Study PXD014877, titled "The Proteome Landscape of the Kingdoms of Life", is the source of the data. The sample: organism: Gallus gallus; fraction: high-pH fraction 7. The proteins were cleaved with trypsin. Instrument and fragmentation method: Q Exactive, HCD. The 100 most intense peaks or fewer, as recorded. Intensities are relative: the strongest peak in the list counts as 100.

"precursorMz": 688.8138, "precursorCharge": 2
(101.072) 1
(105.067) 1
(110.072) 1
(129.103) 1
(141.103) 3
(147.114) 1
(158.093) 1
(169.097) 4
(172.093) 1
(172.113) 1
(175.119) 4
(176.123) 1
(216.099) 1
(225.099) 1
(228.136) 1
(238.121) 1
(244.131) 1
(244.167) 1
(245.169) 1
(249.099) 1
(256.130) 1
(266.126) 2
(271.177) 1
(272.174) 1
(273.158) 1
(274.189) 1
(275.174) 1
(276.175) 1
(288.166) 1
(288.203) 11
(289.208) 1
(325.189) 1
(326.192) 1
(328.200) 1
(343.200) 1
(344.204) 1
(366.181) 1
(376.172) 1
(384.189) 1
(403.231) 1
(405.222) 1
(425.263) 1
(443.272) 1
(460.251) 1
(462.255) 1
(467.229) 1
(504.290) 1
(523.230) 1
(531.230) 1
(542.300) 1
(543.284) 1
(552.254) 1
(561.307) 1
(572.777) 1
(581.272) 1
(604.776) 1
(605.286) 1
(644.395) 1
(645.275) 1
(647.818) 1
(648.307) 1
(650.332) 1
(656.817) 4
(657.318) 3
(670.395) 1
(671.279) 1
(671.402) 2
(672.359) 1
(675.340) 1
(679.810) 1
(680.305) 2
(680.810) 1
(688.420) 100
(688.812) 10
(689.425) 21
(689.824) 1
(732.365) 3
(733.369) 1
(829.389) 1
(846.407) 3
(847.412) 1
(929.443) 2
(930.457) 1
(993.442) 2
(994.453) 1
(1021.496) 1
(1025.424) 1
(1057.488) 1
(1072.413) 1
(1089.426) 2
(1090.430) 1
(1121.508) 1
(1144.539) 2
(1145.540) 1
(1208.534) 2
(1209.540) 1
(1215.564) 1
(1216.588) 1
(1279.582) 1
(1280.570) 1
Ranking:
- PASQM[Oxidation]NGNTGDIR 99%
Mods: oxidation on M5 | Elemental formula: C53H89N19O22S | Monoisotopic mass: 1375.6150 Da | Mass error: -1.4 ppm | Explained intensity: 35% | From protein: Family with sequence similarity 120 member C (FAM120C, A0A8V1AA09) | Protein's organism: Gallus gallus | Order not shown by the fragments: none
Marked peaks: 101.072 [imm. Q], 141.103 [a2], 158.093 [y1-NH3], 169.097 [b2], 175.119 [y1], 176.123 [y1 isotope], 216.099 [internal SQ], 228.136 [a3], 238.121 [b3-H2O], 256.130 [b3], 271.177 [y2-NH3], 288.203 [y2], 289.208 [y2 isotope], 366.181 [b4-H2O], 384.189 [b4], 403.231 [y3], 460.251 [y4], 467.229 [b5-CH4SO], 531.230 [b5], 543.284 [y5-H2O], 552.254 [y10-H2O²⁺], 561.307 [y5], 581.272 [b6-CH4SO], 604.776 [y11²⁺], 645.275 [b6], 656.817 [precursor-CH4SO²⁺], 657.318 [precursor-CH4SO²⁺ isotope], 675.340 [y6], 679.810 [precursor-H2O²⁺], 680.305 [precursor-NH3²⁺], 680.810 [precursor-NH3²⁺ isotope], 688.812 [precursor²⁺], 732.365 [y7], 733.369 [y7 isotope], 829.389 [y8-NH3], 846.407 [y8], 847.412 [y8 isotope], 929.443 [y9-CH4SO], 993.442 [y9], 994.453 [y9 isotope], 1025.424 [b11-CH4SO], 1072.413 [b11-NH3], 1089.426 [b11], 1090.430 [b11 isotope], 1121.508 [y10], 1144.539 [y11-CH4SO], 1145.540 [y11-CH4SO isotope], 1208.534 [y11], 1209.540 [y11 isotope], 1279.582 [y12]